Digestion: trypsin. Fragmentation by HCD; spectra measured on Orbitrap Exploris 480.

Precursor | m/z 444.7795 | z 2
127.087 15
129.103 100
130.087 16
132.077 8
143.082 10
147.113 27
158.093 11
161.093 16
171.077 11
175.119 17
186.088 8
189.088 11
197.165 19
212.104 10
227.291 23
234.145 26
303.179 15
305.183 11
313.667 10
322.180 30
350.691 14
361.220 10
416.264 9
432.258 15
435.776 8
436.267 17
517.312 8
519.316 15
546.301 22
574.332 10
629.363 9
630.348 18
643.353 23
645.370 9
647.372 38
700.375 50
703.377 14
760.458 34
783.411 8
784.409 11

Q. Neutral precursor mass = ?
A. 887.544 Da, where the mass equals 2 times (m/z − 1.00728).

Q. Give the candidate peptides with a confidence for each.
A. KIQTLASK
Confidence: high, 99%
Not ruled out: nothing close

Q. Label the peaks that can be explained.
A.
- 129.103: y(1)-H2O+
- 130.087: y(1)-NH3+
- 147.113: y(1)+
- 234.145: y(2)+
- 305.183: y(3)+
- 435.776: p-H2O++
- 436.267: p-NH3++
- 519.316: y(5)+
- 629.363: y(6)-H2O+
- 630.348: y(6)-NH3+
- 647.372: y(6)+
- 760.458: y(7)+

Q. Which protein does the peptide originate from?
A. Protein EXORDIUM (EXO, Q9ZPE7), residues 133 to 140 (not unique: other genes encoding it, 2).

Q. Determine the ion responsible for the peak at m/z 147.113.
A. Ion y(1)+ is the peak at m/z 147.113: the last residue (K), charge 1+.

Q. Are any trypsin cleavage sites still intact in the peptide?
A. 1 in total, after K1.

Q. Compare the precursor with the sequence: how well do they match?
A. Using the theoretical m/z of 444.7793, one obtains an error of +0.5 ppm.